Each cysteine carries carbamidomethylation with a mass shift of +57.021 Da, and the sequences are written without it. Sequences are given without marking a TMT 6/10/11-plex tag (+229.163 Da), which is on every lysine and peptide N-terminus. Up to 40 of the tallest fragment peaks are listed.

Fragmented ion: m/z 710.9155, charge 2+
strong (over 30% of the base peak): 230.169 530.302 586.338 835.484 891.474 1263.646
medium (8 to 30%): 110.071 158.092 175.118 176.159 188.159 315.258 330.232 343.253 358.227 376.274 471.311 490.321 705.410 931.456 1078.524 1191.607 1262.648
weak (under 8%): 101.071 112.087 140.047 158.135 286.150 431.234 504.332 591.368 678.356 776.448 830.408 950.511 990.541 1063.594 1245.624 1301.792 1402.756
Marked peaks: {"376.27": "y1+ +K", "504.33": "y2+ +Q", "835.48": "y5+ +PSF", "950.51": "y6+ +D", "1063.59": "y7+ +L", "358.23": "b1+ +Q", "471.31": "b2+ +L", "586.34": "b3+ +D", "330.23": "a1+", "101.07": "imm. Q", "230.17": "cleaved tag"}
Matches:
1) QLDPSFQK: 98%
PTMs: only the fixed ones | Organism: Nematostella vectensis | Precursor neutral mass: 1419.816 Da | Residues whose order the peaks leave open: P4-F6

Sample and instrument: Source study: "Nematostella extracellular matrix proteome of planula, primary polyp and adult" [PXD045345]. Derived from Nematostella vectensis. The study defines the extracellular matrix proteome (matrisome) of the sea anemone Nematostella vectensis and how it changes across life stages. Decellularized mesoglea from planula larvae (3 dpf), primary polyps (10 dpf) and adults was analysed in biological triplicates by TMT9plex quantitative proteomics with high pH fractionation. Sample details: material: decellularized mesoglea (extracellular matrix). The peptides result from digestion with trypsin. Instrument | Q Exactive.